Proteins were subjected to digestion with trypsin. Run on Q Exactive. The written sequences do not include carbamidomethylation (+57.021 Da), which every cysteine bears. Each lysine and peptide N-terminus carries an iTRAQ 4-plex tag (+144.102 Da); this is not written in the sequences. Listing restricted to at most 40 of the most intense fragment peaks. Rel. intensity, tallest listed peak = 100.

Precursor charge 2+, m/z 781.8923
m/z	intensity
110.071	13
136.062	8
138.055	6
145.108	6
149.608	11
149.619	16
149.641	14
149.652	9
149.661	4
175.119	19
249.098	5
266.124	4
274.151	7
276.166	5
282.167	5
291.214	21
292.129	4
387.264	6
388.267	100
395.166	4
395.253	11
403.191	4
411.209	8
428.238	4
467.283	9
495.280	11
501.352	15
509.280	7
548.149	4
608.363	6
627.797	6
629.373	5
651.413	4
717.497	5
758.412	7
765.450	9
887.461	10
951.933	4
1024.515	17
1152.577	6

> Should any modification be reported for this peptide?
No, none to report.

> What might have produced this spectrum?
EHQHEEIQNVR - high, 99%

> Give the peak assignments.
110.071 H immonium; 145.108 intact tag; 175.119 y1; 274.151 b1; 395.166 int(QHE); 403.191 b5^2; 411.209 b2; 629.373 y5; 758.412 y6; 887.461 y7; 1024.515 y8; 1152.577 y9

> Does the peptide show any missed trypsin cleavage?
Missed sites: 0.